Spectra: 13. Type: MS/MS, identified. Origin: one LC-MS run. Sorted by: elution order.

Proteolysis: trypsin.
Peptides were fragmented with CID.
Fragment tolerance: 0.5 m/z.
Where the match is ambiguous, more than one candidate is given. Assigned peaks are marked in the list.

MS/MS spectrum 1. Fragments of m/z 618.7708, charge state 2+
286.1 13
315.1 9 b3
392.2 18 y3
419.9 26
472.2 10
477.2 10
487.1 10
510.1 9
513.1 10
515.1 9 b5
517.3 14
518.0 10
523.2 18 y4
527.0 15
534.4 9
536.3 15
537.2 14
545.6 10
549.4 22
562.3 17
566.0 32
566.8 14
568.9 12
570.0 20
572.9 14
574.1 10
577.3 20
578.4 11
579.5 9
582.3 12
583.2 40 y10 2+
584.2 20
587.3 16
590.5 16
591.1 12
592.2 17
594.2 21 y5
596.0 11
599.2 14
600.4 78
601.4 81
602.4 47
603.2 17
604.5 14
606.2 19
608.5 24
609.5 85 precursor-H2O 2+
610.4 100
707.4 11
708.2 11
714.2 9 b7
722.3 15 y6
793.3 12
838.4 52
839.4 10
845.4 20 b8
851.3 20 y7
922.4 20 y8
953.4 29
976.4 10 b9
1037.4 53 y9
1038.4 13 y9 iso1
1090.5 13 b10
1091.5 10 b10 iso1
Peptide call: AQDAEQAMMNK (0.99)
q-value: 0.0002
Residues the ladder does not order: none

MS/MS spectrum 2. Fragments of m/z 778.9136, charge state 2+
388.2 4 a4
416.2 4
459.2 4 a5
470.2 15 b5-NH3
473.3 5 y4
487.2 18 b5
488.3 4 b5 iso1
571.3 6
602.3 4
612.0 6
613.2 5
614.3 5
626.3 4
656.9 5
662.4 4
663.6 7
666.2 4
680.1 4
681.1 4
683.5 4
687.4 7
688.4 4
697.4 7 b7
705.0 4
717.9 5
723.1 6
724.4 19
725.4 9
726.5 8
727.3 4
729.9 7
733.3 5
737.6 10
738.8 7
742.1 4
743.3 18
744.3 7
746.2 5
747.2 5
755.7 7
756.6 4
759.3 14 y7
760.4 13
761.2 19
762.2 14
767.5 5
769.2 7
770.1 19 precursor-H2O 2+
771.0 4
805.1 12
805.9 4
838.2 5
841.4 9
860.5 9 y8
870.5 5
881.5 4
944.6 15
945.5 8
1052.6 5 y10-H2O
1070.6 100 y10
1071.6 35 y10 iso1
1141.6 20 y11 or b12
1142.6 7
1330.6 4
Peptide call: MGNIAPLTGTQGQIR (0.90)
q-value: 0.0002
Residues the ladder does not order: M1-A5, P6-L7, G9-Q11, G12-R15

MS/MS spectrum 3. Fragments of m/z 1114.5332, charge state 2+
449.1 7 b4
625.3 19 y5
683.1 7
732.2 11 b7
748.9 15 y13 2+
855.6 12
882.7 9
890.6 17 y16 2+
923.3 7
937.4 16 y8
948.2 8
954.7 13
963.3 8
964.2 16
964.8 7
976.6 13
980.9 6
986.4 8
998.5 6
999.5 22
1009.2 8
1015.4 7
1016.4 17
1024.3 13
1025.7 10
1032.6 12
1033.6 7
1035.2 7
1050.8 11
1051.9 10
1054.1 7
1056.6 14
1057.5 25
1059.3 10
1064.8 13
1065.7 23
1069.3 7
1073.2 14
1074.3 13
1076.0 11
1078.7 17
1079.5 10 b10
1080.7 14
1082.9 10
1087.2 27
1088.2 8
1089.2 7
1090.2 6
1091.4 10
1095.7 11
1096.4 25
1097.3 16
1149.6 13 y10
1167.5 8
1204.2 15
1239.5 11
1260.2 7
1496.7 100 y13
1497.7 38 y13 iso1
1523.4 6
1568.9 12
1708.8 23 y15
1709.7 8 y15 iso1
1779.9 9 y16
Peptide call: YSVVAPDPSYPDAQLPESHR (0.90)
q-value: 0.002
Residues the ladder does not order: Y1-V4, P6-D7, P8-Y10, P11-D12, A13-L15, P16-R20

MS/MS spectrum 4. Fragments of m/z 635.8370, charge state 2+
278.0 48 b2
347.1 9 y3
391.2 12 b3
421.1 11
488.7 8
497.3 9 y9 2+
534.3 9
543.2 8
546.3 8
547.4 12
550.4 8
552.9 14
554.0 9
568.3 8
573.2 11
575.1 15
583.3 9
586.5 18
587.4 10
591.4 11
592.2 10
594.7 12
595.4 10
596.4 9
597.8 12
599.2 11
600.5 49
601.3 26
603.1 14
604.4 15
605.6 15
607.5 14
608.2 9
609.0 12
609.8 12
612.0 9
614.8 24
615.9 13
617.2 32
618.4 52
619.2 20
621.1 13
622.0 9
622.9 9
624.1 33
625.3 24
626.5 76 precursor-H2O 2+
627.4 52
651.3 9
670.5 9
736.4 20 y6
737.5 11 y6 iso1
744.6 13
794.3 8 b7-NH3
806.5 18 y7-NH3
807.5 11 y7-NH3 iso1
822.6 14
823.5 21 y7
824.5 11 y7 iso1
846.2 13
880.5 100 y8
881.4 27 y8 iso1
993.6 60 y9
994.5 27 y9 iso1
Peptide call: YNIGSFELLSK (0.99)
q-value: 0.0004
Residues the ladder does not order: Y1-N2, F6-L8, L9-K11

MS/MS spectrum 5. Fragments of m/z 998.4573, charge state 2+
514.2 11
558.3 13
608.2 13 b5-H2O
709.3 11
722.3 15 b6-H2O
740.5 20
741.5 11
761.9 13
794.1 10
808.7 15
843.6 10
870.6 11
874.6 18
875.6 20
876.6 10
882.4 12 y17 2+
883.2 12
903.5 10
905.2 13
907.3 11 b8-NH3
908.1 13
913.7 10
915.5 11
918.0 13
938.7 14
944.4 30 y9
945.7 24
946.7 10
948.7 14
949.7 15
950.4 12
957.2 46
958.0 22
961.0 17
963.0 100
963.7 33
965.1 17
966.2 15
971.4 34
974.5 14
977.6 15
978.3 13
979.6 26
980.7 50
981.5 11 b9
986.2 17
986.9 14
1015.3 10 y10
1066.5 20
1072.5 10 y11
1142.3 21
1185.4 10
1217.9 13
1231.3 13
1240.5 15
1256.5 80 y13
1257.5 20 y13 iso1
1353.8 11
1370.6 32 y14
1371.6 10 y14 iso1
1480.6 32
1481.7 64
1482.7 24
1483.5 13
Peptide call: TMFFVNPSGAGPLDDNGEK (0.90)
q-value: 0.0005
Residues the ladder does not order: T1-M2, F3-V5, P7-S8, G11-K19

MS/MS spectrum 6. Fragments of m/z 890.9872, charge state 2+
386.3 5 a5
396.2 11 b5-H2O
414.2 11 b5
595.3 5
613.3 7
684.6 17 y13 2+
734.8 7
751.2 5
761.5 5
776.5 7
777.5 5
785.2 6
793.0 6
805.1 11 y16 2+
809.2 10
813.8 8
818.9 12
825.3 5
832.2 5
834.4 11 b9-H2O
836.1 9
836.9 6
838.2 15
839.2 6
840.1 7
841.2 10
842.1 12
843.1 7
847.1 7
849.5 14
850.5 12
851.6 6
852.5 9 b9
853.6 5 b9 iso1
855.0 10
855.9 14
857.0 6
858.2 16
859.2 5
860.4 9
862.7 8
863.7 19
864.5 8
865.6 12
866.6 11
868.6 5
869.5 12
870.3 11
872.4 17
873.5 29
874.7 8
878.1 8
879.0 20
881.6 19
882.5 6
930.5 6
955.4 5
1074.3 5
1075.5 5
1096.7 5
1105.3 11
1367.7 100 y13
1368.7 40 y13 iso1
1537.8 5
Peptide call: TAAGIPLDLDGDVVTVPK (0.90)
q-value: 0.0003
Residues the ladder does not order: T1-A2, A3-I5, P6-L9, D10-K18

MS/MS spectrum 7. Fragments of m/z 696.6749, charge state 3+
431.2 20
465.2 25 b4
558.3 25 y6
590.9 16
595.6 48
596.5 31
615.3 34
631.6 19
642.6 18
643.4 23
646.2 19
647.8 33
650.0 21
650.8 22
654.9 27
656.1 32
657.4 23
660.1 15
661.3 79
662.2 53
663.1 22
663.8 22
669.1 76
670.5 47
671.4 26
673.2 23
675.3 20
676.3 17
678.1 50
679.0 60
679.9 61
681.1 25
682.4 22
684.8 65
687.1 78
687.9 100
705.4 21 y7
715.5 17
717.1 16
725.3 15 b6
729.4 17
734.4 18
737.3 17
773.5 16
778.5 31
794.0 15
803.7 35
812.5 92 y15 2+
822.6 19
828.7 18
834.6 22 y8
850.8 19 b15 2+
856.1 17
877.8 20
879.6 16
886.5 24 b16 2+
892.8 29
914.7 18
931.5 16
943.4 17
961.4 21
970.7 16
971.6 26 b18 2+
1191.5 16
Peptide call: LGYMPYNAQSEEFGIAGLK (0.90)
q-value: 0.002
Residues the ladder does not order: L1-M4, P5-Y6, N7-E11, G14-I15, G17-L18

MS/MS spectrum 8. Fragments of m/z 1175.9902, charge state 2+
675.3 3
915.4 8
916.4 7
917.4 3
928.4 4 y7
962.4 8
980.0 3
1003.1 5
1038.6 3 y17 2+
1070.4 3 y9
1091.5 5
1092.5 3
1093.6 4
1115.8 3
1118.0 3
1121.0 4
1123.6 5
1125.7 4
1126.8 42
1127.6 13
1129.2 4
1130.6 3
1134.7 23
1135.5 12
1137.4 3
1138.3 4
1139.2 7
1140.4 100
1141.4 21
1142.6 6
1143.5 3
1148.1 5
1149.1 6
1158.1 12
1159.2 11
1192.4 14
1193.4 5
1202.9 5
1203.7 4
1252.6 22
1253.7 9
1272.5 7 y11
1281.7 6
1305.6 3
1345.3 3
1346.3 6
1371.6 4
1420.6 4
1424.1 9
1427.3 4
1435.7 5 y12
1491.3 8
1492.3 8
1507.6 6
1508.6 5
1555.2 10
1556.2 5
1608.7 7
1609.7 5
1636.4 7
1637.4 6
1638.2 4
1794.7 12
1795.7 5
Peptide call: FQYEC(cam)GMYSDAADFLSQYR (0.90)
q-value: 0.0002
Residues the ladder does not order: F1-Q2, Y3-M7, S9-D10, D13-R19

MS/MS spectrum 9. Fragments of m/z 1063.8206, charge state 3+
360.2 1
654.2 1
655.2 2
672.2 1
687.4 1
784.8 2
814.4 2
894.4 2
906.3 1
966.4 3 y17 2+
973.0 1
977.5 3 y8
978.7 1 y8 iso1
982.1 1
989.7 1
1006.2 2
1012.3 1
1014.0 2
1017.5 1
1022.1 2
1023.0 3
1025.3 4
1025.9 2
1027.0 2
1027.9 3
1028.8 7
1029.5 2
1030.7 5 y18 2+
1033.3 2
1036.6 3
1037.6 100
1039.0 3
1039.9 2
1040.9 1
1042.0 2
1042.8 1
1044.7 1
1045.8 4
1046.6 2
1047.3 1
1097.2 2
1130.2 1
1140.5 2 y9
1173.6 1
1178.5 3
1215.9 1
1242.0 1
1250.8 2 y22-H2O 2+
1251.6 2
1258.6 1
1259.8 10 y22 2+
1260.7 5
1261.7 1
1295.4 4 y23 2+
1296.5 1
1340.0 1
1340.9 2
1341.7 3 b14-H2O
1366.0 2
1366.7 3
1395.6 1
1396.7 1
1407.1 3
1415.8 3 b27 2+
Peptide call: SGGDGNLAPFDVQTADGFDNAYYQNLVGQR (0.90)
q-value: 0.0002
Residues the ladder does not order: S1-L7, P9-V12, T14-A21, Y23-V27, G28-R30

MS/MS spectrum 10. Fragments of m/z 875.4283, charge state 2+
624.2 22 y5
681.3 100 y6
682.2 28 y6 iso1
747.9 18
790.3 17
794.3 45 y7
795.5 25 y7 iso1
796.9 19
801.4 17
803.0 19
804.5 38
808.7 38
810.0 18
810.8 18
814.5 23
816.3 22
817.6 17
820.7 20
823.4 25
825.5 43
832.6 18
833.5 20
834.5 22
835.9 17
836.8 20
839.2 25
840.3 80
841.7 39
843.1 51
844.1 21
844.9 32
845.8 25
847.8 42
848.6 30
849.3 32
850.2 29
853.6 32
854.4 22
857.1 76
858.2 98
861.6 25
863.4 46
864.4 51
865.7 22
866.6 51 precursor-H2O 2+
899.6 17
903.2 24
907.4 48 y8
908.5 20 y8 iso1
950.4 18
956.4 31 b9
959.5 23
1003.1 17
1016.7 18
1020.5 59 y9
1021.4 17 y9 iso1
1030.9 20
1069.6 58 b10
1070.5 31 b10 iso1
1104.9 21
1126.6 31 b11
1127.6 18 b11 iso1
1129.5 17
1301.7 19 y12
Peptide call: DMDSPAILLLGDNYGR (0.90)
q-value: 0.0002
Residues the ladder does not order: D1-S4, P5-I7, D12-R16

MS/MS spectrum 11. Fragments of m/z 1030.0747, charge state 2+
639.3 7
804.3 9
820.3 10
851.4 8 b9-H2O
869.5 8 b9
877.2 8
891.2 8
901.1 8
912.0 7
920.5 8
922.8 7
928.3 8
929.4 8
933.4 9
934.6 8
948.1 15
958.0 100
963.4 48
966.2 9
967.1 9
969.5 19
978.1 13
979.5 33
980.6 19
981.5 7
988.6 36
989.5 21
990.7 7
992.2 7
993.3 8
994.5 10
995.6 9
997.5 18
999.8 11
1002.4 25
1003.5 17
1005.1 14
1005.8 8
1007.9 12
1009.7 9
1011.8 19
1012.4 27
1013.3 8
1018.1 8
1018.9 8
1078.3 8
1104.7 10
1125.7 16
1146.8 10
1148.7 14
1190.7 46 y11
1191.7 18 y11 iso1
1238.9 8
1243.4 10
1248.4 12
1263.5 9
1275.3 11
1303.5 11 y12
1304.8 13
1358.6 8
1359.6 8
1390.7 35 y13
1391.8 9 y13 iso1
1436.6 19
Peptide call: LASNALVSLPDTVGFLSNLK (0.90)
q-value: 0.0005
Residues the ladder does not order: L1-V7, P10-K20

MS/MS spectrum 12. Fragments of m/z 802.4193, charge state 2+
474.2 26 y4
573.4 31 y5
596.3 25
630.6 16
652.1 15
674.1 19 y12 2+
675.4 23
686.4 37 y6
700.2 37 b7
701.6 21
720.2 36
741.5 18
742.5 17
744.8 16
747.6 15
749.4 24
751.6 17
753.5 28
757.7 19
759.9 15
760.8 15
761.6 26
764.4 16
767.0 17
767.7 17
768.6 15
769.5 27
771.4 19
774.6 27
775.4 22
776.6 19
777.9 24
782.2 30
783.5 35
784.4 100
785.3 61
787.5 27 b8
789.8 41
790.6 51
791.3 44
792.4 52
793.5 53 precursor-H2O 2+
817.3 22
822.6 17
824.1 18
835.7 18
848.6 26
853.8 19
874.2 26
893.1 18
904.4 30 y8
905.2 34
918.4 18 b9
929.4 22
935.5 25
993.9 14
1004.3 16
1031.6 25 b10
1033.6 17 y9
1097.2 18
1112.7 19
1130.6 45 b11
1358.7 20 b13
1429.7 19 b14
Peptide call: GTVEALESMLVEVAR (0.99)
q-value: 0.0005
Residues the ladder does not order: G1-V3, E4-L6, E12-V13

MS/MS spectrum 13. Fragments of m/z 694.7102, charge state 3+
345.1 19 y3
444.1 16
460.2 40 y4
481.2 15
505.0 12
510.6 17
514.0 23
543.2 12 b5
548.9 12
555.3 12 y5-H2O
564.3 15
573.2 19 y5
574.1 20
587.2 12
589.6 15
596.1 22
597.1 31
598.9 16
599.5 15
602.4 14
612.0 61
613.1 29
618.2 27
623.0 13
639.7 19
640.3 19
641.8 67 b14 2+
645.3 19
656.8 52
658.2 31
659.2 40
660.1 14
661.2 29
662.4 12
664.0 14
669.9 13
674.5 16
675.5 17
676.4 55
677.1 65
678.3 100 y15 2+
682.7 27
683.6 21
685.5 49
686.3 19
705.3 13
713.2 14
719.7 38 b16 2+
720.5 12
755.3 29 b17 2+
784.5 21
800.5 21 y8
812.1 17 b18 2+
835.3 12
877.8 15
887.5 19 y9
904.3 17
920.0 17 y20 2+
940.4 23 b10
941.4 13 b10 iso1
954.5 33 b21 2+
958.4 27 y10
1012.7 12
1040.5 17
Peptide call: DQLADIAAAAALASGVALDAVR (0.99)
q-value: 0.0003
Residues the ladder does not order: D1-Q2, L3-D5, I6-A7, A11-L12, G15-V16, A20-V21